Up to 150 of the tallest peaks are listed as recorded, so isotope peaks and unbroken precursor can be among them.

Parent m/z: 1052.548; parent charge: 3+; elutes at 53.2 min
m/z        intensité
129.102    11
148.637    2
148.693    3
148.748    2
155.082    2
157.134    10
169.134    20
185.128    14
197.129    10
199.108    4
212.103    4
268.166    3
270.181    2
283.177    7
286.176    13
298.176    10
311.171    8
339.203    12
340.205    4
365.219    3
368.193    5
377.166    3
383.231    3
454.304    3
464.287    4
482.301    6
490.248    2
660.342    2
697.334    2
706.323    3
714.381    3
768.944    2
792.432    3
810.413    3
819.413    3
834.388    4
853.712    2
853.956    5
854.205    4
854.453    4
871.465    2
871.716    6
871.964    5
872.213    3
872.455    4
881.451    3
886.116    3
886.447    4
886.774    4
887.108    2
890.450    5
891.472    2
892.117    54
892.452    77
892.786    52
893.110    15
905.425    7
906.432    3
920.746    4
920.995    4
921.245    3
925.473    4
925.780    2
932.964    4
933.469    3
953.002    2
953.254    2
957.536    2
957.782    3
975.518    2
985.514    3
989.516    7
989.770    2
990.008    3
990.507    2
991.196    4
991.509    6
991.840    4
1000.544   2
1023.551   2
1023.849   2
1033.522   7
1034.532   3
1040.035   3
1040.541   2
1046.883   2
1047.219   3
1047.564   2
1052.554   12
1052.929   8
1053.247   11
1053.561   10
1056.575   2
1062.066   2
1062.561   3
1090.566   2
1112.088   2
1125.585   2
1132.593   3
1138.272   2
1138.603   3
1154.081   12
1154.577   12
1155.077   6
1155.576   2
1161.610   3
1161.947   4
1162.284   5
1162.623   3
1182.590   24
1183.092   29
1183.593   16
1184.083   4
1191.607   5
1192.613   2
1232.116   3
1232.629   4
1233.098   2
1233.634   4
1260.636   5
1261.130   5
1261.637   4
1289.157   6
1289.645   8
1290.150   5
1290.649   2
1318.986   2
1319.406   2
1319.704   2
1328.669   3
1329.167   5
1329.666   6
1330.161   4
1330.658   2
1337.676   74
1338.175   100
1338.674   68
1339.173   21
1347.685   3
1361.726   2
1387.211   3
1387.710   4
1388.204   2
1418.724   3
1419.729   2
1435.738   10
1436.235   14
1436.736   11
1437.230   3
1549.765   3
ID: AITPVPGGVGPMTIAMLMANTVKAC[Propionamide]RQQTGA
Certainty: 0.90
Modifications: propionamide on C25
Elemental formula: C134H231N39O40S4
Calculated mass: 3154.6123 Da
Bonds covered: 20 of 30
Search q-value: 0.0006
Species: Akkermansia muciniphila
Measured neutral mass: 3154.622 Da
Annotation:
155.08 PG internal
157.13 a2
169.13 PV-CO internal
185.13 b2
197.13 PV internal
199.11 TP internal
212.10 PGG internal
268.17 b3-H2O
286.18 b3
298.18 TPV internal
311.17 VPGG internal
365.22 b4-H2O
368.19 PGGVG internal
383.23 b4
454.30 a5
464.29 b5-H2O
482.30 b5
660.34 y6
834.39 y7
905.43 y8
906.43 y8 M+1
932.96 y17(2+)
933.47 y17(2+) M+1
989.52 y18(2+)
1033.52 y9
1034.53 y9 M+1
1040.04 y19(2+)
1040.54 y19(2+) M+1
1052.55 precursor(3+)
1132.59 y10
1154.08 y21(2+)
1154.58 y21(2+) M+1
1155.08 y21(2+) M+2
1155.58 y21(2+) M+3
1161.61 b24(2+)
1182.59 y22(2+)
1183.09 y22(2+) M+1
1183.59 y22(2+) M+2
1232.12 y23(2+)
1260.64 y24(2+)
1261.13 y24(2+) M+1
1261.64 y24(2+) M+2
1289.16 y25(2+)
1328.67 y26-H2O(2+)
1329.17 y26-NH3(2+)
1329.67 y26-NH3(2+) M+1
1330.16 y26-NH3(2+) M+2
1330.66 y26-NH3(2+) M+3
1337.68 y26(2+)
1338.18 y26(2+) M+1
1338.67 y26(2+) M+2
1339.17 y26(2+) M+3
1347.69 y12
1387.21 y27(2+)
1387.71 y27(2+) M+1
1388.20 y27(2+) M+2
1418.72 y13
1419.73 y13 M+1
1435.74 y28(2+)
1436.24 y28(2+) M+1
1436.74 y28(2+) M+2
1437.23 y28(2+) M+3
1549.77 y14

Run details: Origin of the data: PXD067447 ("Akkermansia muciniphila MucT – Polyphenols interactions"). The material is from Akkermansia muciniphila ATCC BAA-835. Sample details: strain: MucT (ATCC BAA-835); material: cells; medium: basal medium; treatment: vehicle control; time: 12 h. Digestion of the proteins employed trypsin. MS2 spectra: HCD, acquired on Orbitrap Exploris 480.